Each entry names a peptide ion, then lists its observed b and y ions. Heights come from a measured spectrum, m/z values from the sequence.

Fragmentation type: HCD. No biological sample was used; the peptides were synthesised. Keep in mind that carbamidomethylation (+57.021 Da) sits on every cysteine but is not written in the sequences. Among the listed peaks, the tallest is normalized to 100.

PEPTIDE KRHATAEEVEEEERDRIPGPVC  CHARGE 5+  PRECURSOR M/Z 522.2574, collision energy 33
179.048 100 y1
247.153 3 b4^2
285.203 1 b2
297.677 7 b5^2
333.196 7 b6^2
397.717 7 b7^2
422.262 2 b3
462.238 10 b8^2
493.299 2 b4
511.773 4 b9^2
576.294 2 b10^2
594.347 1 b5
640.815 1 b11^2
665.384 1 b6
705.336 2 b12^2
745.037 9 b19^3

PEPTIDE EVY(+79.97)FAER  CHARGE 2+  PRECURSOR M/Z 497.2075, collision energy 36
175.119 56 y1
229.118 13 b2
304.162 24 y2
375.199 52 y3
432.686 2 y6^2
472.148 11 b3
522.267 73 y4
765.297 100 y5
864.365 2 y6

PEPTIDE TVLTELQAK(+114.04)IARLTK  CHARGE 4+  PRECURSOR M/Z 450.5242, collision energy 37
147.113 25 y1
201.123 78 b2
248.160 26 y2
294.695 3 y5^2
314.207 11 b3
361.245 10 y3
415.255 5 b4
472.306 18 y7^2
507.825 51 y8^2
517.346 21 y4
544.298 4 b5
571.854 26 y9^2
588.383 75 y5
628.396 33 y10^2
692.917 18 y11^2
701.467 100 y6
743.441 30 y12^2
943.605 44 y7
1014.642 76 y8
1142.700 26 y9
1255.784 6 y10

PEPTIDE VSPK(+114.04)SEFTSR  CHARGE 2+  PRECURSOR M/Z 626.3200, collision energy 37
175.119 7 y1
187.108 6 b2
262.151 3 y2
363.199 6 y3
484.743 6 y7^2
495.748 1 b8^2
510.267 14 y4
533.270 100 y8^2
576.786 5 y9^2
639.310 12 y5
726.342 75 y6
968.480 31 y7
1065.532 28 y8
1152.564 2 y9

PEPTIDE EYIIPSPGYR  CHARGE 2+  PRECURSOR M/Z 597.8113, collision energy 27
293.113 27 b2
338.674 7 y6^2
395.216 3 y7^2
406.197 28 b3
492.257 3 y4
519.281 3 b4
579.289 2 y5
676.341 100 y6
789.425 15 y7
902.509 8 y8

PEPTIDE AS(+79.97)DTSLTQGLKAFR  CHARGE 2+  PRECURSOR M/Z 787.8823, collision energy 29
175.119 27 y1
322.187 16 y2
393.224 27 y3
460.769 5 y8^2
517.311 8 y9^2
521.319 23 y4
560.827 19 y10^2
611.351 53 y11^2
634.404 5 y5
668.865 18 y12^2
691.425 50 y6
752.364 4 y13^2
819.484 39 y7
920.531 100 y8
1033.615 23 y9
1120.647 23 y10

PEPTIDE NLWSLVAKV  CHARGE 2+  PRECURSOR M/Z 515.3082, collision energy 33
118.086 4 y1
228.134 44 b2
246.181 31 y2
317.218 34 y3
414.214 20 b3
416.287 21 y4
458.287 9 y8^2
501.246 4 b4
529.371 14 y5
616.403 57 y6
713.398 2 b6
802.482 100 y7
915.566 3 y8